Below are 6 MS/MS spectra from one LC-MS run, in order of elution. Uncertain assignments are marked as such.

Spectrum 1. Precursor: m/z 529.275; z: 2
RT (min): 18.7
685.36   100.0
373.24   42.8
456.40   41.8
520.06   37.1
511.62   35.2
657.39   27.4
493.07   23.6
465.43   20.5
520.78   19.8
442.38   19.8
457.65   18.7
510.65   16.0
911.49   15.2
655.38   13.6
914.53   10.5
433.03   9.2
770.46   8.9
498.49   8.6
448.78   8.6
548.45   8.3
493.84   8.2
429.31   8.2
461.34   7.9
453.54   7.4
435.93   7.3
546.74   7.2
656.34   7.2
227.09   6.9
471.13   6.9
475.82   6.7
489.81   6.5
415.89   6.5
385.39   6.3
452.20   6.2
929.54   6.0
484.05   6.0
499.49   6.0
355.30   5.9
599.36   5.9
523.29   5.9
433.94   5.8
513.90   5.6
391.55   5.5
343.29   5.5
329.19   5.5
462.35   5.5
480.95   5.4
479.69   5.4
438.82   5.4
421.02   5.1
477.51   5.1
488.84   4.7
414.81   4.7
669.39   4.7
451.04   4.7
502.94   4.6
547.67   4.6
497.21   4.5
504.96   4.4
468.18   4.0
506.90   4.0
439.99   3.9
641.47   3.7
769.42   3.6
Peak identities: {"y3": 373.24, "b3": 385.39, "b4": 548.45, "b5": 685.36, "b7": 911.49, "b7(2+)": 456.40, "y3-H2O": 355.30, "y5-H2O": 655.38, "a5": 657.39, "prec-H2O(2+)": 520.06}
Assignment: VREYHPEK
Assignment confidence: 0.75

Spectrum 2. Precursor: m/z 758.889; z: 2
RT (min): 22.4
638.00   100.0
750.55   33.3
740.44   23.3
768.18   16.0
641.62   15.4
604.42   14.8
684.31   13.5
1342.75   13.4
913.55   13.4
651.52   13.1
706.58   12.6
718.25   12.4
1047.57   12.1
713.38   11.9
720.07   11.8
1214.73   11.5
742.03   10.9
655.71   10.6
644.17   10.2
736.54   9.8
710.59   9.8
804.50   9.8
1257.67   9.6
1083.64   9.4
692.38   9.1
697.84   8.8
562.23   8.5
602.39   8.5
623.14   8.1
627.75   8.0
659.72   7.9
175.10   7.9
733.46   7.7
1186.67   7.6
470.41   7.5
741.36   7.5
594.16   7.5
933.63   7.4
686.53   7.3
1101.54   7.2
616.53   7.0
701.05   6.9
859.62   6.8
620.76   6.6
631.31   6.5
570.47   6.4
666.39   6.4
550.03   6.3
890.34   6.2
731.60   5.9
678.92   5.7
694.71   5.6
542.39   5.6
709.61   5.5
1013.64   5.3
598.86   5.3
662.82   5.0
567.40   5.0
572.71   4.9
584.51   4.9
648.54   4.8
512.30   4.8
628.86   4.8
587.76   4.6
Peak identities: {"y1": 175.10, "y5": 604.42, "y6": 733.46, "y7": 804.50, "y8": 933.63, "y9": 1047.57, "y10(2+)": 602.39, "y11(2+)": 638.00, "b4": 470.41, "b5": 584.51, "b6": 713.38, "b8": 913.55, "b10": 1101.54, "b11": 1214.73, "b12": 1342.75, "y11-NH3": 1257.67, "b5-NH3": 567.40, "b10-H2O": 1083.64}
Assignment: IEARNEAETSIQR
Assignment confidence: 0.99
Modified residues: none; Theoretical neutral mass: 1515.7641 Da; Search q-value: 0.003

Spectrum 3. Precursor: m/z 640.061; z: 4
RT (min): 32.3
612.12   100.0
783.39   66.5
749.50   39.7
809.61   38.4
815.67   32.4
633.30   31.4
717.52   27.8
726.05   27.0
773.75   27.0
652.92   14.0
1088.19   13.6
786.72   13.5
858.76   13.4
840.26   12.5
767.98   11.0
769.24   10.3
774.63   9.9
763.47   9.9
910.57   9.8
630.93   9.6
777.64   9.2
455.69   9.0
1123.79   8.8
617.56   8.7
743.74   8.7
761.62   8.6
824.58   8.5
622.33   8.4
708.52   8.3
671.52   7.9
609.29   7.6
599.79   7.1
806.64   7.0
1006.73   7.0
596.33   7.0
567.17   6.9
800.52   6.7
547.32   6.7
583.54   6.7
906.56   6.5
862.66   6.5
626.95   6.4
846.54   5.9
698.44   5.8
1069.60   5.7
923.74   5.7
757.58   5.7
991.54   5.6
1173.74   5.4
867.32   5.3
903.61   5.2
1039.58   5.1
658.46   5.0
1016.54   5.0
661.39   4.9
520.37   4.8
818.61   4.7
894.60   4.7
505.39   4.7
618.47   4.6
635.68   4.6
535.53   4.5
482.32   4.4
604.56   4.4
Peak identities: {"y4": 505.39, "y6": 763.47, "y7": 910.57, "y7(2+)": 455.69, "y8": 1039.58, "y10(2+)": 658.46, "y15(3+)": 633.30, "y16(2+)": 1006.73, "y17(2+)": 1088.19, "y17(3+)": 726.05, "y18(2+)": 1123.79, "y18(3+)": 749.50, "y19(3+)": 783.39, "b6": 661.39, "b14(2+)": 824.58, "y20(3+) or b14-H2O(2+)": 815.67}
Assignment: LPTAYDNRPLTFEEFEEKSDR
Assignment confidence: 0.90
Modified residues: none; Theoretical neutral mass: 2556.2132 Da; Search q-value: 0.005

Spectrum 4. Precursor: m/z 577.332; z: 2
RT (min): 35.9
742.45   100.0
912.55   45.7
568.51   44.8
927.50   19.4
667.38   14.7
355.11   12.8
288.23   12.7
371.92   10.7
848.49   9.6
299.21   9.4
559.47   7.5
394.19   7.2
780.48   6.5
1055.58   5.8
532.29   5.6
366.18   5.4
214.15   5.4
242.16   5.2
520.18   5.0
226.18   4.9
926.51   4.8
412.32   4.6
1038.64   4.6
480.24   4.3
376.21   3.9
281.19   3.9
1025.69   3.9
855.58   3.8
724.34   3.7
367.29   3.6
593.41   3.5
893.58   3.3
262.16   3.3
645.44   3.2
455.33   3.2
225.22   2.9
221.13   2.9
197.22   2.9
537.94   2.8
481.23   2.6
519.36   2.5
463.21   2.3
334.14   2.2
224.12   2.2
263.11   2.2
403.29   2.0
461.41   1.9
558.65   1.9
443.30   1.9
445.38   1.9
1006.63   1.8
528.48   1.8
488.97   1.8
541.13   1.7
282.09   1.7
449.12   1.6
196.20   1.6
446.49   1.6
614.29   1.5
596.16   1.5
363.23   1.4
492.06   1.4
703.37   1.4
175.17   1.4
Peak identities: nothing assigned
Assignment: no confident match

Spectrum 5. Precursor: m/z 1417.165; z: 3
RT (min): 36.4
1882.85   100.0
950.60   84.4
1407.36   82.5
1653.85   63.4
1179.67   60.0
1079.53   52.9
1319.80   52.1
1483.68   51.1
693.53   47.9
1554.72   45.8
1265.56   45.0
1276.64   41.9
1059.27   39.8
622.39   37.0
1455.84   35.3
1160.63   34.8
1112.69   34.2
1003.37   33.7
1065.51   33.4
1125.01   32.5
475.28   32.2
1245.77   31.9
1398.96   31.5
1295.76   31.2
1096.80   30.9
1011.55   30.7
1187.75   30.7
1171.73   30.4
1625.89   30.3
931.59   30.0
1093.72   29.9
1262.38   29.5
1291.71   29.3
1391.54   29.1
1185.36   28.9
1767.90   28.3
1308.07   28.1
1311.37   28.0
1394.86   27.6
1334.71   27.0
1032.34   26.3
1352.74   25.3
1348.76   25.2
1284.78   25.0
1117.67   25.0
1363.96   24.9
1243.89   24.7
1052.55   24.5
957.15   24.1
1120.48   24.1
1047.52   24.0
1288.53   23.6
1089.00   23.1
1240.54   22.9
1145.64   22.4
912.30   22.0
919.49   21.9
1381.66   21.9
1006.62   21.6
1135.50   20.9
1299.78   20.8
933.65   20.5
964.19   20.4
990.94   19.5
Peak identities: nothing assigned
Assignment: unidentified

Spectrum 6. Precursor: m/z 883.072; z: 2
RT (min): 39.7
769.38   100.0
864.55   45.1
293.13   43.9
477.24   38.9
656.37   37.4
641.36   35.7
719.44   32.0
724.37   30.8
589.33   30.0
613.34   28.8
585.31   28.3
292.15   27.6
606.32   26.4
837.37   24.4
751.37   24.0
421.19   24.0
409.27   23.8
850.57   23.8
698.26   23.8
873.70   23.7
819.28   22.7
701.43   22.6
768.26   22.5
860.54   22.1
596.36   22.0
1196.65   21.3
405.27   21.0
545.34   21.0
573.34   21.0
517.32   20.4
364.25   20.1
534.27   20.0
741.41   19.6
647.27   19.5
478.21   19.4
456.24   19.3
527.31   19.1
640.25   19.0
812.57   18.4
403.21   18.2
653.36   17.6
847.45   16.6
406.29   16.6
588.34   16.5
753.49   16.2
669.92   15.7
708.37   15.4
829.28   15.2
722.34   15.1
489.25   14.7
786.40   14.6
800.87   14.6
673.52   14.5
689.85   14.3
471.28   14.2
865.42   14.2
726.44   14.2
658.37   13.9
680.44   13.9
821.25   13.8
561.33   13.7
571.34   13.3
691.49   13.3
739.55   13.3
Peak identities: nothing assigned
Assignment: unknown

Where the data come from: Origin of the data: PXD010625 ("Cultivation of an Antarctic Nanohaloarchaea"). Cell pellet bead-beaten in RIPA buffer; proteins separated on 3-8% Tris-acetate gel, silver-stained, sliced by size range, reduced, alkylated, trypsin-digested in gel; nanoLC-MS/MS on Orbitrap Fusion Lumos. Sample conditions: run type: fraction series; organism: Candidatus Nanohaloarchaeum antarcticus with Halorubrum lacusprofundi (enrichment co-culture); material: cells (whole cell protein extract); extract: SDS-PAGE gel slice, in-gel trypsin digest; fraction: gel slice 95-175 kDa. Enzymatic digestion was performed using trypsin. The measurements were made on Orbitrap Fusion Lumos. Expect fragment mass errors of up to 0.5 m/z.